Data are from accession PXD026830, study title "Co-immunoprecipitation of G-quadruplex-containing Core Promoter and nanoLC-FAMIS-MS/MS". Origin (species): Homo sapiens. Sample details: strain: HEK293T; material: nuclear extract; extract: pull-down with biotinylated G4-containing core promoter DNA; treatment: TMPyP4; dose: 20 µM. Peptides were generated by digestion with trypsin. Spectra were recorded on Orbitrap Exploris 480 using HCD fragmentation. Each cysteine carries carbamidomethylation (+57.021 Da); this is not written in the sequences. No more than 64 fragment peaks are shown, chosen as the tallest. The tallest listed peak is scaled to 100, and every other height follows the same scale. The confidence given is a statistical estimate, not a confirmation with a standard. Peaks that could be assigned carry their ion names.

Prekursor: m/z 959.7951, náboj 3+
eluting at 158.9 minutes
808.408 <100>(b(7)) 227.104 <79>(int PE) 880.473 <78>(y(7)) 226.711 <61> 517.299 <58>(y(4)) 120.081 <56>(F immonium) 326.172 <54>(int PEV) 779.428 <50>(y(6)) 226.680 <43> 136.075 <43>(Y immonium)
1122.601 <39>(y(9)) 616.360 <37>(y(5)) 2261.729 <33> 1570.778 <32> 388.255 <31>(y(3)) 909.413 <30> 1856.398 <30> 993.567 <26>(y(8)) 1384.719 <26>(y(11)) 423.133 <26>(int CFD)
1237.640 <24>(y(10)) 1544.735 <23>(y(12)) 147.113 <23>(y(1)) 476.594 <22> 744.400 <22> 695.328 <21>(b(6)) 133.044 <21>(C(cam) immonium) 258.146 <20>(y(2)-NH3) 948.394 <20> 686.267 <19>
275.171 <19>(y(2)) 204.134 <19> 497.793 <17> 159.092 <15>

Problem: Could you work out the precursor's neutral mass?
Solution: 2876.363 Da, where the mass equals 3 times (m/z − 1.00728).

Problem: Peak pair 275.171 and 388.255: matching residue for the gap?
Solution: The match is leucine or isoleucine (L/I): gap 113.084, residue mass 113.084.

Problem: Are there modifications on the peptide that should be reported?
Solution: Yes. Reportable: oxidation on M1.

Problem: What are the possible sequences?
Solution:
* M(ox)KGNFTLPEVAECFDEITYVELQK	99%

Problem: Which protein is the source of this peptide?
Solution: Heterogeneous nuclear ribonucleoprotein U (HNRNPU, Q00839), residues 636 to 659.

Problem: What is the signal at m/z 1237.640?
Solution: Ion y(10) is the peak at m/z 1237.640: the last 10 residues (DEITYVELQK), charge 1+.

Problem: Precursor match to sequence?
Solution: The calculated m/z comes out at 959.7944, for an error of +0.8 ppm.

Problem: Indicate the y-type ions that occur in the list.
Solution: y1, y2, y3, y4, y5, y6, y7, y8, y9, y10, y11 and y12.